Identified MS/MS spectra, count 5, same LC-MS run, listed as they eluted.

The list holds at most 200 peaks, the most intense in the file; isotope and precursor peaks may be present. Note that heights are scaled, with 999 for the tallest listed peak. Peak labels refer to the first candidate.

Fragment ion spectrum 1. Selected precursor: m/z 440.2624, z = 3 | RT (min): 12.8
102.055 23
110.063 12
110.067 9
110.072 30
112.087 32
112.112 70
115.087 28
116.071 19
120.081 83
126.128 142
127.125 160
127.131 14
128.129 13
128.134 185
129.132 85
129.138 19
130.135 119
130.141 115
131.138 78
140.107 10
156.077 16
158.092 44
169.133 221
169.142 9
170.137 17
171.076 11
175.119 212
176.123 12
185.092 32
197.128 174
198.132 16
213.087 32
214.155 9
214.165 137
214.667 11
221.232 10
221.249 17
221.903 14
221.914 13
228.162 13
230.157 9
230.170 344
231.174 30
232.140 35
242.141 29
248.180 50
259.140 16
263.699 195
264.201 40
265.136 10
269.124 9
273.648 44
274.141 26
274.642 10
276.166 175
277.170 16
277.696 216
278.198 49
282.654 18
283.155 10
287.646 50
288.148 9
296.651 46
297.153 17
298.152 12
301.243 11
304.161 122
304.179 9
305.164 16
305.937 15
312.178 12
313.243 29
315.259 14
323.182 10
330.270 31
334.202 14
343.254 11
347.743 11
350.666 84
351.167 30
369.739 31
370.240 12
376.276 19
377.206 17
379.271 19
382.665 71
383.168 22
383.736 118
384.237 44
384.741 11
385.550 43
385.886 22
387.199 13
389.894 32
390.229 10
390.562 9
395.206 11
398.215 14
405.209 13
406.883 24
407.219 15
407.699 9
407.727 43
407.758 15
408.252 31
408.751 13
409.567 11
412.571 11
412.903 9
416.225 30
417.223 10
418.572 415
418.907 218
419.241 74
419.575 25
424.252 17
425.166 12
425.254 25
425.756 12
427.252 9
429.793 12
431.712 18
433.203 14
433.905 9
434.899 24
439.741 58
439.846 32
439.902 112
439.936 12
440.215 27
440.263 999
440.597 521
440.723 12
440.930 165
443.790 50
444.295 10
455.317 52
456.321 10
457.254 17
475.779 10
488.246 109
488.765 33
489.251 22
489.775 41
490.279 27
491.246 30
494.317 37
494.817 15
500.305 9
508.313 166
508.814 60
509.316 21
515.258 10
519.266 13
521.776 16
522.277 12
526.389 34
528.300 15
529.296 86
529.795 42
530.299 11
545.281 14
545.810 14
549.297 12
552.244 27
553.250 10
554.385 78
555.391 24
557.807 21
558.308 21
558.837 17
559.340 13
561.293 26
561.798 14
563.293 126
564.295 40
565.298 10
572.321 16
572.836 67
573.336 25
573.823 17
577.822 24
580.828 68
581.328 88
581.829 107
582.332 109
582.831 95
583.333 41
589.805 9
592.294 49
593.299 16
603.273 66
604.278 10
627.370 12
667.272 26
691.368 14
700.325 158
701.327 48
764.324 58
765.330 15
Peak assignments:
ion	m/z
parent^3	440.263
parent^3 M+1	440.597
whole tag	230.170
y1	175.119
reporter ion	128.134
b5^2	508.313
parent^3 M+2	440.930
reporter ion	127.125
reporter ion	126.128
y2	304.161
reporter ion	130.135
reporter ion	130.141
reporter ion	129.132
reporter ion	131.138
b6^2	572.836
b5^2 M+1	508.814
b4^2	443.790
y1-NH3	158.092
y6^2	488.765
imm R-NH3	112.087
whole tag M+1	231.174
b6^2 M+1	573.336
imm E	102.055
b5^2 M+2	509.316
reporter ion	129.138
b3^2	379.271
y2 M+1	305.164
y3	433.203
a1	315.259
reporter ion	127.131
reporter ion	128.129
y1 M+1	176.123
b1	343.254
b4^2 M+1	444.295
Interpretation: (tmt)-IGK(tmt)EEER, high
Mods: a TMT 6/10/11-plex tag on the N-terminus and a TMT 6/10/11-plex tag on K3
Calculated mass: 1317.7658 Da
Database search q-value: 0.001

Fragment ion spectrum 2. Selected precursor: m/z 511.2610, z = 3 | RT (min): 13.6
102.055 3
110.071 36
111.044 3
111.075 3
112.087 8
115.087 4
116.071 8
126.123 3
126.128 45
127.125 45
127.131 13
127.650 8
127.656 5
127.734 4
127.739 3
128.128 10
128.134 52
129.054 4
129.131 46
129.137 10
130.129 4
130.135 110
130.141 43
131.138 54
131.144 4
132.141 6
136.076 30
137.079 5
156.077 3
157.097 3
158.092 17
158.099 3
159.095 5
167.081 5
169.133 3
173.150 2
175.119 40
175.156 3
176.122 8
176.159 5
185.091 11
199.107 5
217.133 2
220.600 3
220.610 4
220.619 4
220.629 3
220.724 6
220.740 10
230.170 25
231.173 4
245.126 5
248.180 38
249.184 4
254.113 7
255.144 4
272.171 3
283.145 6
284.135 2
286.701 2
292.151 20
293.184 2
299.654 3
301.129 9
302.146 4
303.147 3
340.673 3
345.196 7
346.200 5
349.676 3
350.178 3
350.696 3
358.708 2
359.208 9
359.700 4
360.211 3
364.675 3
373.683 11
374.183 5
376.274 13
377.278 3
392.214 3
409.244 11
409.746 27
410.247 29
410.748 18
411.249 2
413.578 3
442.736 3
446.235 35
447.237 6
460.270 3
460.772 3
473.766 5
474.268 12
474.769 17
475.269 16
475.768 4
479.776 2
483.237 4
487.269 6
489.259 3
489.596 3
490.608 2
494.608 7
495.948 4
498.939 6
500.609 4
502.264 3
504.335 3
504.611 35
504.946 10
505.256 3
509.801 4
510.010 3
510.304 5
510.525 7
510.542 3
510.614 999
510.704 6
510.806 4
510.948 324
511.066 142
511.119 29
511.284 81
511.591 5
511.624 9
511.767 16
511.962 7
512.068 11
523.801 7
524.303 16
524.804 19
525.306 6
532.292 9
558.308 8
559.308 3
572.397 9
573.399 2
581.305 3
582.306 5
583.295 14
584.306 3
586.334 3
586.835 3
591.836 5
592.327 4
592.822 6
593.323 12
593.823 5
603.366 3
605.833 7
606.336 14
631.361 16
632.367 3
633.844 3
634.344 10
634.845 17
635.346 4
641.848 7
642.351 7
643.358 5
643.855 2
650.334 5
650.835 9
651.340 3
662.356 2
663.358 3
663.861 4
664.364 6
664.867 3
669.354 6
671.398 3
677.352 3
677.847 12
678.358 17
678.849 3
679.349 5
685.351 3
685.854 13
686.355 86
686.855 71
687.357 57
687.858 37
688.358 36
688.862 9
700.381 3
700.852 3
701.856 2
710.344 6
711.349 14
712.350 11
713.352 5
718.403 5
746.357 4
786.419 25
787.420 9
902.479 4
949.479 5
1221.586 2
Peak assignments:
ion	m/z
reporter ion	130.135
reporter ion	131.138
reporter ion	128.134
reporter ion	129.131
reporter ion	127.125
reporter ion	126.128
reporter ion	130.141
y1	175.119
imm H	110.071
y4	446.235
imm Y	136.076
whole tag	230.170
b5	786.419
y5^2	292.151
y1-NH3	158.092
y5	583.295
reporter ion	127.131
y6^2	373.683
reporter ion	128.128
reporter ion	129.137
b5 M+1	787.420
b3	558.308
y1 M+1	176.122
imm R-NH3	112.087
reporter ion M+1	132.141
b2	487.269
y5-H2O^2	283.145
y4 M+1	447.237
y6^2 M+1	374.183
y1-NH3 M+1	159.095
b6	949.479
imm Y M+1	137.079
reporter ion	131.144
whole tag M+1	231.173
y6	746.357
y2-NH3	255.144
reporter ion	130.129
b4	671.398
y6-H2O^2	364.675
parent-H2O^3	505.256
b3 M+1	559.308
y2	272.171
reporter ion	126.123
imm E	102.055
imm H M+1	111.075
Interpretation: (tmt)-QEALDYHSSPR, very high
Mods: a TMT 6/10/11-plex tag on the N-terminus
Calculated mass: 1530.7630 Da
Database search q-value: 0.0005

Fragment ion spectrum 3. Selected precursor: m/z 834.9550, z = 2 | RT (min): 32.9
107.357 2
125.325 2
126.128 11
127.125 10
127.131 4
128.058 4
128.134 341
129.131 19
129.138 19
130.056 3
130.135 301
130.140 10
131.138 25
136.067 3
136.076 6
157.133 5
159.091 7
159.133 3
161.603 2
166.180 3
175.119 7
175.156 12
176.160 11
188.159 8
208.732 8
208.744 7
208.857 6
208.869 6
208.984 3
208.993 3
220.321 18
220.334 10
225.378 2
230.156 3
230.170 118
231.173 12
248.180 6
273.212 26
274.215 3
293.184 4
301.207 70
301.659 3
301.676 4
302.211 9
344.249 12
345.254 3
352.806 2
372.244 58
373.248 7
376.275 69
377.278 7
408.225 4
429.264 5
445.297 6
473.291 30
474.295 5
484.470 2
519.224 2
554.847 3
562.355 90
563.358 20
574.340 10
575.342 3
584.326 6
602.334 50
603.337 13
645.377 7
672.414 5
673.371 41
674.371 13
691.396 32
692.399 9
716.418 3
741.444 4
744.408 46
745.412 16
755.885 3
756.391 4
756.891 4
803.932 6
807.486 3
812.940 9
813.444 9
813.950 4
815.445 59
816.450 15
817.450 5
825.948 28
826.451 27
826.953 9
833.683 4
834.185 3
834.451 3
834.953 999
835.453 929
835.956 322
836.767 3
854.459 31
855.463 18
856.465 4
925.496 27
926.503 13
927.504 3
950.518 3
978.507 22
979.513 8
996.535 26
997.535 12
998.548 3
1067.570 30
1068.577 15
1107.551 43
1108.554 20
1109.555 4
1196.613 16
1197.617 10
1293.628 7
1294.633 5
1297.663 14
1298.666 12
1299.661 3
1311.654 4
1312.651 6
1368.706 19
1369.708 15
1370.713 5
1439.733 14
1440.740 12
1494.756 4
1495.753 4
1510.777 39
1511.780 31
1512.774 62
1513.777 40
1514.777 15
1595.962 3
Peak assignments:
ion	m/z
parent^2	834.953
parent^2 M+1	835.453
reporter ion	128.134
parent^2 M+2	835.956
reporter ion	130.135
whole tag	230.170
y2	562.355
b1	301.207
y1	376.275
b7	815.445
b2	372.244
b4	602.334
b6	744.408
b9	1107.551
b5	673.371
y3	691.396
y4	854.459
y7	1067.570
b3	473.291
parent-H2O^2	825.948
parent-H2O^2 M+1	826.451
y5	925.496
a1	273.212
y6	996.535
reporter ion	131.138
b8	978.507
b9 M+1	1108.554
y2 M+1	563.358
reporter ion	129.138
y10	1368.706
reporter ion	129.131
y4 M+1	855.463
b6 M+1	745.412
y8	1196.613
y7 M+1	1068.577
b7 M+1	816.450
y10 M+1	1369.708
y9	1297.663
b5 M+1	674.371
y5 M+1	926.503
b4 M+1	603.337
whole tag M+1	231.173
a2	344.249
y6 M+1	997.535
y9 M+1	1298.666
reporter ion	126.128
reporter ion	127.125
a4	574.340
reporter ion	130.140
y8 M+1	1197.617
y3 M+1	692.399
parent-H2O^2 M+2	826.953
b1 M+1	302.211
b8 M+1	979.513
y1 M+1	377.278
b10	1293.628
imm W	159.091
a5	645.377
b2 M+1	373.248
a3	445.297
b4-H2O	584.326
imm Y	136.076
b3 M+1	474.295
b10 M+1	1294.633
b7 M+2	817.450
y10 M+2	1370.713
b9 M+2	1109.555
y4 M+2	856.465
reporter ion	127.131
y5 M+2	927.504
a2 M+1	345.254
y9 M+2	1299.661
a8	950.518
a4 M+1	575.342
a1 M+1	274.215
Interpretation: (tmt)-AATEAAAYEWK(tmt), very high
Mods: a TMT 6/10/11-plex tag on the N-terminus and a TMT 6/10/11-plex tag on K11
Calculated mass: 1667.8925 Da
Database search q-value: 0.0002

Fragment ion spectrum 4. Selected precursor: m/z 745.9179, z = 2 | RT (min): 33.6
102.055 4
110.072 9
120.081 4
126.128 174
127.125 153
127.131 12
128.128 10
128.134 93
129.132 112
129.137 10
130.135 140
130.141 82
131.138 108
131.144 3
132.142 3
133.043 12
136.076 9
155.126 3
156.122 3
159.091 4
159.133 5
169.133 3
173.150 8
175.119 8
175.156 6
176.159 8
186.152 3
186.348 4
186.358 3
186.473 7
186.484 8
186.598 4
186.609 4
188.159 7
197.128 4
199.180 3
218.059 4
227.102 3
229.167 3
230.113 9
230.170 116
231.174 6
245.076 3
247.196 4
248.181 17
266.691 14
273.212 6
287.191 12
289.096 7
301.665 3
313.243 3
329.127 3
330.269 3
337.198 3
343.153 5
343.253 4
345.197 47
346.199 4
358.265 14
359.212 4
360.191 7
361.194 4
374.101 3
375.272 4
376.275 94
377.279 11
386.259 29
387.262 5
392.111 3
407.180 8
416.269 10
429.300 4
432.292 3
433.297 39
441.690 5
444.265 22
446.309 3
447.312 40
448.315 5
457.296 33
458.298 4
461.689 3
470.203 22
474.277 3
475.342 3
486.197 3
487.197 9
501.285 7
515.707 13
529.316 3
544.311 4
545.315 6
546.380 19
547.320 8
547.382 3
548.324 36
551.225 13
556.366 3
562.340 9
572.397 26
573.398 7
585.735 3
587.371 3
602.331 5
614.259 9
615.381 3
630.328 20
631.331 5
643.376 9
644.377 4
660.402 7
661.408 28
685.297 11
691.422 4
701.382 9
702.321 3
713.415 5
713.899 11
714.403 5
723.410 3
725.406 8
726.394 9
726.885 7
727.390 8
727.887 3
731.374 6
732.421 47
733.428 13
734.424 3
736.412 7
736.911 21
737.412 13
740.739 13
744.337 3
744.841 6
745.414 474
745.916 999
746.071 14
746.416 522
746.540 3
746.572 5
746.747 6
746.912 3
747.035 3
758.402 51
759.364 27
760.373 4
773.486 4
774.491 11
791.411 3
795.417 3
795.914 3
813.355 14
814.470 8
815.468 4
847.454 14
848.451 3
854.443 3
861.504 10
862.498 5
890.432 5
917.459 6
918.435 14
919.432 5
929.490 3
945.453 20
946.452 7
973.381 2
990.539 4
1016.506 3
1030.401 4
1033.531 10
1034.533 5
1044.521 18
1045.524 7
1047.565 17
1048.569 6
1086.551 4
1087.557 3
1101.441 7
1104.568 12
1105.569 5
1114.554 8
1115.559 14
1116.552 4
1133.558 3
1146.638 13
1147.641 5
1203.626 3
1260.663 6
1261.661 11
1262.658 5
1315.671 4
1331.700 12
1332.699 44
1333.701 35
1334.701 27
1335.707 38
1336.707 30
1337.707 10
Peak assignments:
ion	m/z
parent^2	745.916
parent^2 M+1	746.416
reporter ion	126.128
reporter ion	127.125
reporter ion	130.135
whole tag	230.170
reporter ion	129.132
reporter ion	131.138
y1	376.275
reporter ion	128.134
reporter ion	130.141
b1	345.197
y2	447.312
b5	759.364
b2	444.265
parent-H2O^2	736.911
b4	630.328
b6	945.453
y3	546.380
b7	1044.521
y7	1047.565
y1-H2O	358.265
b8	1115.559
y8	1146.638
parent-H2O^2 M+1	737.412
reporter ion	127.131
y1 M+1	377.279
reporter ion	128.128
y5	861.504
a2	416.269
reporter ion	129.137
b3	501.285
b6 M+1	946.452
b7 M+1	1045.524
a5	731.374
y7 M+1	1048.569
whole tag M+1	231.174
a6	917.459
b4 M+1	631.331
y2 M+1	448.315
y8 M+1	1147.641
a4	602.331
imm W	159.091
y2-H2O	429.300
b5 M+1	760.373
b1 M+1	346.199
b8 M+1	1116.552
y6	990.539
imm E	102.055
y3 M+1	547.382
reporter ion M+1	132.142
reporter ion	131.144
a8	1087.557
Interpretation: (tmt)-DVGEEWVAK(tmt), very high
Mods: a TMT 6/10/11-plex tag on the N-terminus and a TMT 6/10/11-plex tag on K9
Calculated mass: 1489.8182 Da
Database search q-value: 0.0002

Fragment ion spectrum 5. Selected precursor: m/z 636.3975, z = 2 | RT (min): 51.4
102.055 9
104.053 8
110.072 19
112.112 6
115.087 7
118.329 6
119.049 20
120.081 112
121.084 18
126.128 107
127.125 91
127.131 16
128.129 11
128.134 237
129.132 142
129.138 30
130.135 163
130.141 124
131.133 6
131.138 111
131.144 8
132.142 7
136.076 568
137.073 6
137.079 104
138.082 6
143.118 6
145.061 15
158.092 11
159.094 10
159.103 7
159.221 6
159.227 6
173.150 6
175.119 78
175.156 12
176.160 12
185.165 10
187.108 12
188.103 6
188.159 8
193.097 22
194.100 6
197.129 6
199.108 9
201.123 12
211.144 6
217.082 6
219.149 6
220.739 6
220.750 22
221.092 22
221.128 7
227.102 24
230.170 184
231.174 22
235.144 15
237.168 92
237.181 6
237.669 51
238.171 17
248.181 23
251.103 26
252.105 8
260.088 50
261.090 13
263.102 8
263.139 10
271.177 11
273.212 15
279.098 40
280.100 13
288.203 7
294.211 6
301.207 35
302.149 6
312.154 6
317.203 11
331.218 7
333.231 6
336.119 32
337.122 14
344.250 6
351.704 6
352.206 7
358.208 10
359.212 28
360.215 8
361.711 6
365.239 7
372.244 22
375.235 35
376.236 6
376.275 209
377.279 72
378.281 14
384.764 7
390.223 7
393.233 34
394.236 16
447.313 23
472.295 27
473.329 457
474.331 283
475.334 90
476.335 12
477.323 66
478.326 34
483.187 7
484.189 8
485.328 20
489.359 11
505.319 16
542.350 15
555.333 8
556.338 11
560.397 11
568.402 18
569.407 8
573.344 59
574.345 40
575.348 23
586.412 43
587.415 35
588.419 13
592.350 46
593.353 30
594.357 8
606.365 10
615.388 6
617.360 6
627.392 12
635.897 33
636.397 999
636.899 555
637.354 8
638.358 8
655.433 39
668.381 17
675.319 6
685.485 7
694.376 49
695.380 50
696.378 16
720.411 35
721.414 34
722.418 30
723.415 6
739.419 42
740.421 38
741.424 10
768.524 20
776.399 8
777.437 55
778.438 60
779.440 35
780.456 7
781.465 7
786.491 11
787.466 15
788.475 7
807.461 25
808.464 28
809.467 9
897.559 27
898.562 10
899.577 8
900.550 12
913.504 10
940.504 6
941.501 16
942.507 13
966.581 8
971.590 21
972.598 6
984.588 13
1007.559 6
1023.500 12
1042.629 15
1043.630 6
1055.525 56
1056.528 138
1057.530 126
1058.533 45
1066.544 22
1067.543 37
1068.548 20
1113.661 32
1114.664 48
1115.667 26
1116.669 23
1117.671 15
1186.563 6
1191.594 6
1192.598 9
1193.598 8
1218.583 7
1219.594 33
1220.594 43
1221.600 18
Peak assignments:
ion	m/z
parent^2	636.397
parent^2 M+1	636.899
reporter ion	128.134
whole tag	230.170
reporter ion	130.135
reporter ion	129.132
reporter ion	130.141
reporter ion	131.138
reporter ion	126.128
reporter ion	127.125
y1	175.119
b5	655.433
y3	375.235
b1	301.207
reporter ion	129.138
b7	897.559
whole tag M+1	231.174
b2	372.244
y9	971.590
b6	768.524
b3	485.328
reporter ion	127.131
b4	542.350
y7	787.466
a1	273.212
b8	984.588
y8	900.550
parent-H2O^2	627.392
reporter ion	128.129
y1-NH3	158.092
y2-NH3	271.177
b7 M+1	898.562
y3-NH3	358.208
imm E	102.055
reporter ion	131.144
b8-H2O	966.581
y2	288.203
y7 M+1	788.475
reporter ion M+1	132.142
y9 M+1	972.598
y3 M+1	376.236
a2	344.250
reporter ion	131.133
y5	617.360
Interpretation: (tmt)-AALGLLESLR, high
Mods: a TMT 6/10/11-plex tag on the N-terminus
Calculated mass: 1270.7812 Da
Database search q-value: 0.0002
Another precursor seems to contribute: (tmt)-YPFGISGDVFDTK(tmt) (3+, m/z 635.35): y1 376.275, y2 477.323, y3 592.350, b3 637.354, b4 694.376, y4 739.419, b5 807.461, b8 1066.544

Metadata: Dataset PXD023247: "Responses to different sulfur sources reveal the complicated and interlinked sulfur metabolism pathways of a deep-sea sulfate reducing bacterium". The sample comes from Oceanidesulfovibrio marinus. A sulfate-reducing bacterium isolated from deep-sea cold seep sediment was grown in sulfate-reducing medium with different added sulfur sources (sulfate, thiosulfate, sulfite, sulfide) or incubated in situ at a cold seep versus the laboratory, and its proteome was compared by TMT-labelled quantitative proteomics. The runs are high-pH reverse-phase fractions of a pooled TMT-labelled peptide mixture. Cells lysed by sonication in 8 M urea; reduced, alkylated, trypsin digested; TMT labelled, pooled; high-pH reverse-phase fractionation; nanoLC-MS/MS on Q Exactive Plus, NSI positive mode, data-dependent acquisition. Recorded for this sample: run type: fraction series; strain: CS1; material: cells. The enzyme used for digestion was trypsin. Fragment spectra were generated by HCD and measured on Q Exactive Plus.